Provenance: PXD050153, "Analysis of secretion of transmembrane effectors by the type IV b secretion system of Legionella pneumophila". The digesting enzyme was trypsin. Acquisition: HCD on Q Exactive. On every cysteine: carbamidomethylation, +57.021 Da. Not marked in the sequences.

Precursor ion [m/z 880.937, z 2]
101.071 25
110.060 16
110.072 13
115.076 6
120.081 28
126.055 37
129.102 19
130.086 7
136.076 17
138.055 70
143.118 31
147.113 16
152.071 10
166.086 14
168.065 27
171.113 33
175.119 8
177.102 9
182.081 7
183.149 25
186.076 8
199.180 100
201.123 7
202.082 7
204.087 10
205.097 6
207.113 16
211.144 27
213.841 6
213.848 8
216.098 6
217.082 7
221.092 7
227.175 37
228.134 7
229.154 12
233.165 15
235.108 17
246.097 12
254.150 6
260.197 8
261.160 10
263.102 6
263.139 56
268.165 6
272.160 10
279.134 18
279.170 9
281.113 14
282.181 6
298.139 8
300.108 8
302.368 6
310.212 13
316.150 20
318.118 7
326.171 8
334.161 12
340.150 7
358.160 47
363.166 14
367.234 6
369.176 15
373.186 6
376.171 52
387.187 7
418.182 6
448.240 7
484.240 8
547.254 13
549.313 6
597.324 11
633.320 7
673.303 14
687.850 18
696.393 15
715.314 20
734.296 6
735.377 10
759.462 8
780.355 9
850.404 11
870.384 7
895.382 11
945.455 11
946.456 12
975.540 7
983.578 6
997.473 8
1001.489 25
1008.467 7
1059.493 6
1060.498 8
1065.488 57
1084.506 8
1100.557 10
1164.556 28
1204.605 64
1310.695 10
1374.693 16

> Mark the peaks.
immonium Q = 101.071 | y1-18 = 129.102 | y1-17 = 130.086 | a2 = 143.118 | y1 = 147.113 | b2 = 171.113 | b3-18 = 254.150 | b3 = 272.160 | b4-18 = 369.176 | b4 = 387.187 | y4 = 448.240 | b5 = 484.240 | b6 = 597.324 | y6 = 633.320 | y13^2 = 687.850 | b7 = 696.393 | y7 = 780.355 | y8 = 895.382 | y10-64 = 1001.489 | y9 = 1008.467 | y10 = 1065.488 | y11-64 = 1100.557 | y11 = 1164.556 | y13-64 = 1310.695 | y13 = 1374.693

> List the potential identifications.
1. GLTDPIVGLN[+0.9840]M[+15.9949]GQTAEK (confidence 99%)

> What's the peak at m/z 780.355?
For m/z 780.355, the assignment is y7: the last 7 residues (MGQTAEK), charge 1+.

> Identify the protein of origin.
Acetyl-CoA C-acetyltransferase (JBJ86_02875, A0AAN5PHP2), residues 173 to 189; number of other genes with the same peptide: 4.